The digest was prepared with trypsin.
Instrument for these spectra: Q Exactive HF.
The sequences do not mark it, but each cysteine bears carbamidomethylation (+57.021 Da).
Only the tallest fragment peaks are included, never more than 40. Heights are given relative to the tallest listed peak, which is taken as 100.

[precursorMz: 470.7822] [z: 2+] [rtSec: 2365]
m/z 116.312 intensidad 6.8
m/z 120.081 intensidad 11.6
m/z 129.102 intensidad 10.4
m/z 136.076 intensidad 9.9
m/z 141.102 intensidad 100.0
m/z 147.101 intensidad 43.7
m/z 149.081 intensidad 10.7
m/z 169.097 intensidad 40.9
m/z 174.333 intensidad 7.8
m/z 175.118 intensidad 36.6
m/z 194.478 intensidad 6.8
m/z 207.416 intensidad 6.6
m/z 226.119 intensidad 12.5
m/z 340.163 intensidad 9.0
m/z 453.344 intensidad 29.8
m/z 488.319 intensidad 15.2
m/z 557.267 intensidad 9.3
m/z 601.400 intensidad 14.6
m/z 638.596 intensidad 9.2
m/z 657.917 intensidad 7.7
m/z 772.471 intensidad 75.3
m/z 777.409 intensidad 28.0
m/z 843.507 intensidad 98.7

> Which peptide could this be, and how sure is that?
1. PAGNLSILR (prob. 99%)

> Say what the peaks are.
- y1, 175.118
- y4, 488.319
- y5, 601.400
- y7, 772.471
- y8, 843.507
- b2, 169.097
- b3, 226.119
- b4, 340.163
- a2, 141.102

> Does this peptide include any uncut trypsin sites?
Zero.

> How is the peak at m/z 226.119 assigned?
m/z 226.119 is identified as b3, representing the first 3 residues (PAG), charge 1+.

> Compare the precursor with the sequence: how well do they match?
Theoretical m/z 470.7824; mass error -0.3 ppm.

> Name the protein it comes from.
Zona pellucida sperm-binding protein 3 (ZP3, P42098), residues 121 to 129; it is shared, with other genes numbering 1.